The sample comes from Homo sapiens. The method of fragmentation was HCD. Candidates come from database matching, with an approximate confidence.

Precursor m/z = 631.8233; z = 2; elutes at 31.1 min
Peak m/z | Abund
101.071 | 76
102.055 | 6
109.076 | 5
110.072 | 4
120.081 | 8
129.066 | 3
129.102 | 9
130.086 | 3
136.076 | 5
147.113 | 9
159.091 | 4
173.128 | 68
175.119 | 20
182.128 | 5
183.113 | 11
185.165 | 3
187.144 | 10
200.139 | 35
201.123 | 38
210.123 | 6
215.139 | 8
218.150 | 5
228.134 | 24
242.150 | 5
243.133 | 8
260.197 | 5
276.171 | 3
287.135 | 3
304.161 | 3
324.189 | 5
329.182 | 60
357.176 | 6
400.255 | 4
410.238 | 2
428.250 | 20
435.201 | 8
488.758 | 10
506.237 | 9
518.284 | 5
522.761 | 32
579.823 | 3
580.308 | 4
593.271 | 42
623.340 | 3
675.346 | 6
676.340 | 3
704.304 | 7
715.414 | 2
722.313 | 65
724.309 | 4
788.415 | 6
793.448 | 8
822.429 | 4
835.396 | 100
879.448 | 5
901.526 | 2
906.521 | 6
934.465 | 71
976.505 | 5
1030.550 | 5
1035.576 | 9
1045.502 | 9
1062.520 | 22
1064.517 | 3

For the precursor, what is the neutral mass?
It is 1261.632 Da, since (m/z − 1.00728) × 2 gives that value.

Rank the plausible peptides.
1) SLQVIESAMER: 99%

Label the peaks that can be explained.
y7+ = 835.396, immonium Q = 101.071, y8+ = 934.465, a2+ = 173.128, y6+ = 722.313, b3+ = 329.182, y5+ = 593.271, b2+ = 201.123, internal QV-CO = 200.139, y9-H2O++ = 522.761, internal QV = 228.134, y9+ = 1062.520, b4+ = 428.250, y1+ = 175.119, b2-H2O+ = 183.113, y4+ = 506.237, y9-NH3+ = 1045.502, internal IE-CO = 215.139, internal IE = 243.133, y3+ = 435.201, y6-H2O+ = 704.304, immonium E = 102.055, internal LQ = 242.150, a4+ = 400.255, y2+ = 304.161, y2-NH3+ = 287.135, b4-H2O+ = 410.238

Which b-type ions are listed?
b2, b3 and b4.

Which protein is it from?
ATP-dependent Clp protease proteolytic subunit, mitochondrial (CLPP, Q16740), residues 216 to 226.

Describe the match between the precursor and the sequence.
With a calculated m/z of 631.8241, the error comes to -1.3 ppm.

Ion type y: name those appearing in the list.
y1, y2, y3, y4, y5, y6, y7, y8 and y9.